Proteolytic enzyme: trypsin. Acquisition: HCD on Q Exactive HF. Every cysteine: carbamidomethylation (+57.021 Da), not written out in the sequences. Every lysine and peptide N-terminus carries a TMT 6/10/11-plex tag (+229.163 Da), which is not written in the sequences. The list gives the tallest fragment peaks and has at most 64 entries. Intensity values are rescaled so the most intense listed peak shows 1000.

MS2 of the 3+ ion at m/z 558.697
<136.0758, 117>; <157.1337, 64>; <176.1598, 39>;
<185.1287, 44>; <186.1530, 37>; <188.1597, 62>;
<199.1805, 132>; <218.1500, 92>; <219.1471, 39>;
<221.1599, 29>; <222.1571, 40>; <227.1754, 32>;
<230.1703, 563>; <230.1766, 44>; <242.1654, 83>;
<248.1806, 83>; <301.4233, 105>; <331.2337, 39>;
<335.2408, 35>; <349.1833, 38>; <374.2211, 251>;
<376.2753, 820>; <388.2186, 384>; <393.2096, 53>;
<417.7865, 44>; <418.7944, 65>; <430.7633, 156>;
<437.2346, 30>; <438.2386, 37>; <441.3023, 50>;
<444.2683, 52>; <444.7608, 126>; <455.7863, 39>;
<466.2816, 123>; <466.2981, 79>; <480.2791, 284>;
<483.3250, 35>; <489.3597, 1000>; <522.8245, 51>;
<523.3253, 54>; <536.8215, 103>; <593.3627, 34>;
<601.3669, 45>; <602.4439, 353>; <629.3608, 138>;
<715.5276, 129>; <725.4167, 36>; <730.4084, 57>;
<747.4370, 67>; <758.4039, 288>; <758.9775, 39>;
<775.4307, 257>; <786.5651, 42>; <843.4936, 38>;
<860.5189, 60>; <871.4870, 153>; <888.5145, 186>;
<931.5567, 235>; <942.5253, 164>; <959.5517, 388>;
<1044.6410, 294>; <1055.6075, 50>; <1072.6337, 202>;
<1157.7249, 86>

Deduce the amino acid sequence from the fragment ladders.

Precursor neutral mass is 1673.069 Da (m/z 558.697, charge state 3+).

y ladder as read from the C-terminus, with water plus a proton (19.018) as the base:
y1 376.2753: +357.2575 = K(+229.16)
y2 489.3597: +113.0844 = L/I
y3 602.4439: +113.0842 = L/I
y4 715.5276: +113.0837 = L/I
y5 786.5651: +71.0375 = A
Taking the last y ion from MH+ leaves 887.51 = residues left unassigned

b series, read from the N-terminus, beginning at a proton (1.007):
b2 483.3250: +482.3177 = maybe P + R, after taking off the terminal +229.16; order not shown
b4 775.4307: +292.1057 = maybe E + Y; order not shown
b5 888.5145: +113.0838 = L/I
b6 959.5517: +71.0372 = A
b7 1072.6337: +113.0820 = L/I
Step from the final b ion to the whole peptide (MH+ - H2O): 583.43 = residues left unassigned

What the steps support is [gap 482.3177][gap 292.1057]LALLLK; they leave the rest open. Read L as L or I.

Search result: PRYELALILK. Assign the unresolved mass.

(+229.16)-PR weighs 482.317, for the gap of 482.3177.
YE weighs 292.106, for the gap of 292.1057.
Peptide mass: 1673.065 Da (calculated).

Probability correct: 99%
Assignments: 136.08 is imm. Y, 157.13 is LA-CO internal, 185.13 is LA internal, 199.18 is LI-CO internal, 227.18 is LI internal, 230.17 is tag ion, 242.17 is b2^2, 376.28 is y1, 388.22 is b4^2, 444.76 is b5^2, 466.30 is b2-NH3, 480.28 is b6^2, 483.33 is b2, 489.36 is y2, 536.82 is b7^2, 593.36 is b8^2, 602.44 is y3, 629.36 is b3-NH3, 715.53 is y4, 747.44 is a4, 758.40 is b4-NH3, 775.43 is b4, 786.57 is y5, 860.52 is a5, 871.49 is b5-NH3, 888.51 is b5, 931.56 is a6, 942.53 is b6-NH3, 959.55 is b6, 1044.64 is a7, 1055.61 is b7-NH3, 1072.63 is b7